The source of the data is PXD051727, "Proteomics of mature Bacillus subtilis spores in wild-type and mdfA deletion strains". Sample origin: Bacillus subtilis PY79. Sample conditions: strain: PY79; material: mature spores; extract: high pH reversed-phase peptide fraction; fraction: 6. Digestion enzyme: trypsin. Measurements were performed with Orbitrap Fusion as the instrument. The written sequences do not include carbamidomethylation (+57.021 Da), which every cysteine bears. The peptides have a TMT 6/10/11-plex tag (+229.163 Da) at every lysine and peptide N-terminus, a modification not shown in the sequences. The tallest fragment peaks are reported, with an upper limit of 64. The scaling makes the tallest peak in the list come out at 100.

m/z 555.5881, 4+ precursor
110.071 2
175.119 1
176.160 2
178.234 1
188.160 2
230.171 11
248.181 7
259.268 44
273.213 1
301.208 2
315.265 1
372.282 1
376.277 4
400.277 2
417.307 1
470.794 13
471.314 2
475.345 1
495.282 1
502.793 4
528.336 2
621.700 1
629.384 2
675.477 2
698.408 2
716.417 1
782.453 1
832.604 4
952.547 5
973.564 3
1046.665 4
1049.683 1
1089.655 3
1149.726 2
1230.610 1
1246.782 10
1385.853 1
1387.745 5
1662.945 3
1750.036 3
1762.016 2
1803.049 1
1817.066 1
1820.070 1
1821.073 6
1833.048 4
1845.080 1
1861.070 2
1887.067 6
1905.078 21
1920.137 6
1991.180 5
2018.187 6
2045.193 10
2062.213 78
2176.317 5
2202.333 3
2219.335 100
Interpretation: AVAGTSTRPTTDKVK
Posterior probability: 0.90
Elemental formula: C88[13C]12H174N23[15N]3O29; Mass error: -0.9 ppm; Matched intensity: 38%; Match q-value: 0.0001; Protein: Putative rRNA methyltransferase YlbH (ylbH, O34331); Organism: Bacillus subtilis; Precursor neutral mass: 2218.323 Da; Order taken from the database: T7-R8, T10-D12
Annotated peaks: prec 2219.335 | tag ion 230.171 | y7 1246.782 | b12 1387.745 | y3 832.604 | y1 376.277 | b8 973.564 | b2 400.277 | b1 301.208 | b4 528.336 | b3 471.314 | b5 629.384 | y6 1149.726 | b6-H2O 698.408 | y13 1820.070 | b6 716.417 | y2 475.345 | a1 273.213 | y13-NH3 1803.049 | a2 372.282 | y8-NH3 1385.853